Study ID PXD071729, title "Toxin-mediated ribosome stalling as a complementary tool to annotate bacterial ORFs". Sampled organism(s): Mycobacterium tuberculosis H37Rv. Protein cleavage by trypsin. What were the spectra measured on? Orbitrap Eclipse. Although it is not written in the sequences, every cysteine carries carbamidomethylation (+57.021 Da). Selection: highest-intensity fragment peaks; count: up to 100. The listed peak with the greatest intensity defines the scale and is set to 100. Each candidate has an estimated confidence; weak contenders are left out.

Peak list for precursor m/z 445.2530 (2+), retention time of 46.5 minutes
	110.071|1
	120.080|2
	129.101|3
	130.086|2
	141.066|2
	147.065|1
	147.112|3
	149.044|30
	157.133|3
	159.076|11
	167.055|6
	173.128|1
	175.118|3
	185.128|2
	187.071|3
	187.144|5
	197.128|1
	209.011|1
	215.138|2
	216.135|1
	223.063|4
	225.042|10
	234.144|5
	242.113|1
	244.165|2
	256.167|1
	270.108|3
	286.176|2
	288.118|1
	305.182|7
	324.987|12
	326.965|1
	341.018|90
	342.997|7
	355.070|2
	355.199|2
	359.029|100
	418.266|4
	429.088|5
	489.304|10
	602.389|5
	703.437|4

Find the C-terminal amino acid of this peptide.
Lysine, i.e. K.

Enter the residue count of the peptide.
It has 9 residues.

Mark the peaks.
147.112 -> y1+; 234.144 -> y2+; 305.182 -> y3+; 418.266 -> y4+; 489.304 -> y5+; 602.389 -> y6+; 703.437 -> y7+; 187.071 -> b2+; 288.118 -> b3+; 129.101 -> y1-H2O+; 130.086 -> y1-NH3+; 216.135 -> y2-H2O+; 270.108 -> b3-H2O+; 159.076 -> a2+

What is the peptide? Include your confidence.
DATLAIASK (prob. 99%)